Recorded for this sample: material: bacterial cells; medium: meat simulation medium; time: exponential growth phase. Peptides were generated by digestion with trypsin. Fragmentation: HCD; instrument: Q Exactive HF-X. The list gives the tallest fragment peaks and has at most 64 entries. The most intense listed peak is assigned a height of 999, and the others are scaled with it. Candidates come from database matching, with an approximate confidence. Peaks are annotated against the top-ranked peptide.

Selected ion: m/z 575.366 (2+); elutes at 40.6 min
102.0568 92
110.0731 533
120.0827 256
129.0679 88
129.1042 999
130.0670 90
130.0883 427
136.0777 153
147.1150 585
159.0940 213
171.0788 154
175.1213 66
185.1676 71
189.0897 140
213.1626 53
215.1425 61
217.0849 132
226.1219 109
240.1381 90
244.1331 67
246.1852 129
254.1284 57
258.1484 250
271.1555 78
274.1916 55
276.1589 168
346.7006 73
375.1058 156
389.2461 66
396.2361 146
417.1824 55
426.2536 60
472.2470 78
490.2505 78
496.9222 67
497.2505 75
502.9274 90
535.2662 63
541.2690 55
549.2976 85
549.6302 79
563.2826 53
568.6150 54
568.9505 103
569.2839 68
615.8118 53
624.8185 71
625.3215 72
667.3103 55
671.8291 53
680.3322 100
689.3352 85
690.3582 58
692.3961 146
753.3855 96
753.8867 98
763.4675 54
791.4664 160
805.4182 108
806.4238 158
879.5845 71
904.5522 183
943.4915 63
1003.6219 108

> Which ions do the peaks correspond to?
147.1150 y1 +K, 246.1852 y2 +V, 879.5845 y8, 271.1555 b2 +NR, 692.3961 b6, 346.7006 b6++, 791.4664 b7 +V, 396.2361 b7++, 904.5522 b8 +L, 1003.6219 b9 +V, 129.1042 y1-H2O, 130.0883 y1-NH3, 254.1284 b2-NH3, 763.4675 a7

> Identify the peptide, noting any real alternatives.
NRPPLNVLVK, 0.99

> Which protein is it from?
XRE family transcriptional regulator (CNY62_03400, A0A291BWE1, Brochothrix thermosphacta), residues 51 to 60; number of other genes with the same peptide: 1.

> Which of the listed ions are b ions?
b2, b6, b7, b8 and b9.